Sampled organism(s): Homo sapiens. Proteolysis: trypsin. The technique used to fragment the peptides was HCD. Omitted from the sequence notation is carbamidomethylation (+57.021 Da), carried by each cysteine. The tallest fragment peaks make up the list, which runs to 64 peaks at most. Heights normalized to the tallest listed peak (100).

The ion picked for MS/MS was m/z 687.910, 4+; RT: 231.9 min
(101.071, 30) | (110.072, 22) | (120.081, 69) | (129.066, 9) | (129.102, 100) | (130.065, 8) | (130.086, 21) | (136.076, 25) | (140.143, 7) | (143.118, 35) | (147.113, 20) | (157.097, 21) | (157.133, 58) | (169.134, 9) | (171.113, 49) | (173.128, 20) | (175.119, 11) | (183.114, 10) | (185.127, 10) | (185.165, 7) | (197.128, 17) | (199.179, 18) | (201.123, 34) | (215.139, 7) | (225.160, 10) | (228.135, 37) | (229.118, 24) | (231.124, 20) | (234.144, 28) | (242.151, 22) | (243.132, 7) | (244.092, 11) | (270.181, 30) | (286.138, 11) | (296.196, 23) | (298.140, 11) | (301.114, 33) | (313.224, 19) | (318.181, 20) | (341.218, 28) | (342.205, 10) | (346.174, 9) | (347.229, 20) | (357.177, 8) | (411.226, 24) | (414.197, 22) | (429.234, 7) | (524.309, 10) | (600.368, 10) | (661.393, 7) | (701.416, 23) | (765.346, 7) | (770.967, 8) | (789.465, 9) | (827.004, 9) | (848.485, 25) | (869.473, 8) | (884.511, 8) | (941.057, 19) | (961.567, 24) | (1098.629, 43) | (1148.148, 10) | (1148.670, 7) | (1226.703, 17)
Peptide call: IGVAIGDQILDLSIIKHLFTGPVLSK with an M+1 precursor 0.90
Mods: none; Intensity explained: 79%; Backbone bonds with an ion: 15 of 25; Protein: Fumarylacetoacetase (FAH, P16930); Organism: Homo sapiens; Observed mass: 2747.611 Da (M+1 peak)
Peaks accounted for:
* 101.07 = imm(Q)
* 110.07 = imm(H)
* 120.08 = imm(F)
* 129.10 = y1-H2O+
* 130.09 = y1-NH3+
* 143.12 = a2+
* 147.11 = y1+
* 157.10 = internal-GV
* 157.13 = internal-AI-CO
* 169.13 = internal-PV-CO
* 171.11 = b2+
* 173.13 = internal-LS-CO
* 183.11 = internal-LS-H2O
* 185.13 = internal-AI
* 197.13 = internal-PV
* 201.12 = internal-LS
* 215.14 = y4-NH3++
* 228.14 = internal-GVA
* 229.12 = internal-LD
* 234.14 = y2+
* 242.15 = internal-QI
* 244.09 = internal-DQ
* 270.18 = b3+
* 286.14 = internal-IGD
* 301.11 = internal-GDQ
* 313.22 = a4+
* 341.22 = b4+
* 342.21 = y7-H2O++
* 347.23 = y3+
* 357.18 = internal-DQI
* 414.20 = internal-IGDQ
* 429.23 = internal-LDLS
* 600.37 = y6+
* 661.39 = y12-H2O++
* 701.42 = y7+
* 827.00 = y15++
* 848.49 = y8+
* 884.51 = y16++
* 941.06 = y17++
* 961.57 = y9+
* 1098.63 = y10+
* 1226.70 = y11+